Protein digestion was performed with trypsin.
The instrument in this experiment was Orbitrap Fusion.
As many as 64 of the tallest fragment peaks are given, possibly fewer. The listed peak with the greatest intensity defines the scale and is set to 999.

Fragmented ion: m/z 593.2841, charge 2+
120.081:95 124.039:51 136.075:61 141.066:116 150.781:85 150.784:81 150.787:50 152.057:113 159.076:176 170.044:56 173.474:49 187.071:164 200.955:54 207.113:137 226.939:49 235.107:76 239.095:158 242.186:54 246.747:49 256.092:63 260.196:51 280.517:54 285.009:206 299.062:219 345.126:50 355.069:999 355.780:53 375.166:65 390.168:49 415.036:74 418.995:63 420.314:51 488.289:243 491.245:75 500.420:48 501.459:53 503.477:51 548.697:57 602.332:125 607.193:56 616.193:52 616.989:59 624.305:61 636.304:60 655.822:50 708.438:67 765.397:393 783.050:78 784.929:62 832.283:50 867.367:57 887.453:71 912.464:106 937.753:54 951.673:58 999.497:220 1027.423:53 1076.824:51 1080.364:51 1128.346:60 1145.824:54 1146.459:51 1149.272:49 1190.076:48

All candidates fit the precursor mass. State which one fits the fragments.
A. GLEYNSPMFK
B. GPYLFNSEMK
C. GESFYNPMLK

Candidate C: GESFYNPMLK. Matched b and y ions stand at 0 for A, 0 for B and 7 for C.

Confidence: 0.99
Annotation: {"y2 +LK": 260.196, "y4 +PM": 488.289, "y5 +N": 602.332, "y6 +Y": 765.397, "y7 +F": 912.464, "y8 +S": 999.497, "b2 +GE": 187.071, "y2-H2O": 242.186, "y8-H2O 2+": 491.245, "b3-H2O": 256.092, "a2": 159.076, "internal YNP": 375.166, "Imm-F": 120.081, "Imm-Y": 136.075}